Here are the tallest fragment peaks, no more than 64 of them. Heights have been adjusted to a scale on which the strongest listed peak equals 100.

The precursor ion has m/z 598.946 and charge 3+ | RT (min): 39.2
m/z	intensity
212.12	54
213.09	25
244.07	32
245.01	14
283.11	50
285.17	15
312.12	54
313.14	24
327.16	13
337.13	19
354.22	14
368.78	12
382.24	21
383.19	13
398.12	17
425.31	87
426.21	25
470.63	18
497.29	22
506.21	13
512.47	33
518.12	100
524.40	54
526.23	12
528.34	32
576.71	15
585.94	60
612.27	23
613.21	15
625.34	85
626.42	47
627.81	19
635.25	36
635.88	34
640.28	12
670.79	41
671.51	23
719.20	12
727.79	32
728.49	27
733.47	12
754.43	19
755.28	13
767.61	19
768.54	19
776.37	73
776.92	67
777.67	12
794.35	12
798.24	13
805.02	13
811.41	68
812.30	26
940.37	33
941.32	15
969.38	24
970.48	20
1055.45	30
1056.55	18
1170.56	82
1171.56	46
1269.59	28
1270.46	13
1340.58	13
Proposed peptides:
#1 GADPNAVDDEGETVLHR (confidence 99%)
Theoretical neutral mass: 1793.8180 Da; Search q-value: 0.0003; Observed mass: 1793.816 Da
Matched peaks:
  518.12 y14^3
  425.31 y3
  625.34 y5
  1170.56 y10
  776.37 y14^2
  811.41 y7
  585.94 y10^2 or b12^2
  312.12 y2
  524.40 y4
  1171.56 y10 13C
  670.79 y12^2
  635.25 y11^2
  940.37 y8
  727.79 y13^2
  244.07 b3
  528.34 y9^2
  1055.45 y9
  1269.59 y11
  812.30 y7 13C
  426.21 y3 13C
  754.43 y6
  1056.55 y9 13C
  470.63 y8^2
  941.32 y8 13C
  576.71 b12-H2O^2 or y10-H2O^2
  1340.58 y12
  1270.46 y11 13C
  506.21 y4-H2O
  794.35 y7-NH3
  526.23 b6
  733.47 b15-H2O^2

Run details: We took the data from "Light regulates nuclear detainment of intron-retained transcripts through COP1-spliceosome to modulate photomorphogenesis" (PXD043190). In terms of species, the sample is from Arabidopsis thaliana. The sample: genotype: DCS5 overexpression (YFP tag); treatment: immunoprecipitation bait DCS5 (YFP tag). Protease: trypsin. Precursors were fragmented using HCD; instrument: Orbitrap Fusion. The fragment scans are low resolution (about ±0.5 m/z).